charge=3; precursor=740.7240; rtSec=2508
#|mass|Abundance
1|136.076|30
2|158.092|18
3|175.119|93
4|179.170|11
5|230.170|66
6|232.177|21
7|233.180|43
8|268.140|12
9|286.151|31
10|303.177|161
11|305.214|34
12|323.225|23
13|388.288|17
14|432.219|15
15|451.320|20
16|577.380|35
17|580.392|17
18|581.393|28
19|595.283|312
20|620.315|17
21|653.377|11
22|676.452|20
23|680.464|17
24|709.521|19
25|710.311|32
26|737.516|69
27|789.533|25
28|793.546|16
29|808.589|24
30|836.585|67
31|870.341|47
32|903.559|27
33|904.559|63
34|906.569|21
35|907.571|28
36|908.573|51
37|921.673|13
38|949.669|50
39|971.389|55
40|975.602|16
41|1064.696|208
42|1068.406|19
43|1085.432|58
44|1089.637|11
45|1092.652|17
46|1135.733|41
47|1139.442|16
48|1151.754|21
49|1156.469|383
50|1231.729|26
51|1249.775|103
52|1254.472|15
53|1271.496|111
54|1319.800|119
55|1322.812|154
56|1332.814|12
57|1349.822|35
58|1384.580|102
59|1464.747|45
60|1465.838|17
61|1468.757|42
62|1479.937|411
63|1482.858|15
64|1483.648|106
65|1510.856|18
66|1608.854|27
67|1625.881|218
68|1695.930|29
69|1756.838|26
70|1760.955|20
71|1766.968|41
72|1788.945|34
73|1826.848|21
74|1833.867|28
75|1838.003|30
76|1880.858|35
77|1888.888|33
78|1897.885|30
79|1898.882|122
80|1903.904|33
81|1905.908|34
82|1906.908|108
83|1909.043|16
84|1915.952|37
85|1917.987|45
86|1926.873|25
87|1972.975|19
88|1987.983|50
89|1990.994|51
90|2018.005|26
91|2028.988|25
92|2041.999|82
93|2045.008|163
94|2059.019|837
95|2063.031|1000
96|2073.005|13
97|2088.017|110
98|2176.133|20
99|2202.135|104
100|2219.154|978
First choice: [+304.2071]-K[+304.2071]VLDANTC[+57.0215]DYEQR
ID confidence: near certain
Other candidates: -
Elemental formula: C82[13C]14H156N22[15N]4O31S
Monoisotopic mass: 2219.1502 Da
Mass error: +0.0 ppm
Intensity explained: 32%
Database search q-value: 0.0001
Explained peaks:
| m/z | ion |
|---|---|
| 136.076 | imm. Y |
| 158.092 | y(1)-NH3 |
| 175.119 | y(1) |
| 286.151 | y(2)-NH3 |
| 303.177 | y(2) |
| 305.214 | cleaved tag |
| 432.219 | y(3) |
| 595.283 | y(4) |
| 709.521 | a(1) |
| 710.311 | y(5) |
| 737.516 | b(1) |
| 808.589 | a(2) |
| 836.585 | b(2) |
| 870.341 | y(6) |
| 921.673 | a(3) |
| 949.669 | b(3) |
| 971.389 | y(7) |
| 1064.696 | b(4) |
| 1068.406 | y(8)-NH3 |
| 1085.432 | y(8) |
| 1135.733 | b(5) |
| 1139.442 | y(9)-NH3 |
| 1156.469 | y(9) |
| 1249.775 | b(6) |
| 1254.472 | y(10)-NH3 |
| 1271.496 | y(10) |
| 1332.814 | b(7)-H2O |
| 1384.580 | y(11) |
| 1482.858 | a(8) |
| 1483.648 | y(12) |
| 1510.856 | b(8) |
| 1608.854 | b(9)-NH3 |
| 1625.881 | b(9) |
| 1760.955 | a(10) |
| 1788.945 | b(10) |
| 1917.987 | b(11) |

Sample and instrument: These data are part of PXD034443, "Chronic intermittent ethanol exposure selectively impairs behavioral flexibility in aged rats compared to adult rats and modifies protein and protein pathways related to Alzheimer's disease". The sample was prepared from Rattus norvegicus. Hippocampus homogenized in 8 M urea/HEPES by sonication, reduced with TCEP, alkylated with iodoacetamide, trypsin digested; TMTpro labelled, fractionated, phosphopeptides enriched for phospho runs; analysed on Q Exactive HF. Conditions of this sample: material: hippocampus; time: aged (70 weeks old at start); tmt mix: ethanol gavage and water gavage rats; fraction: 3. The peptides come from proteins digested with trypsin. Data acquired on Q Exactive HF.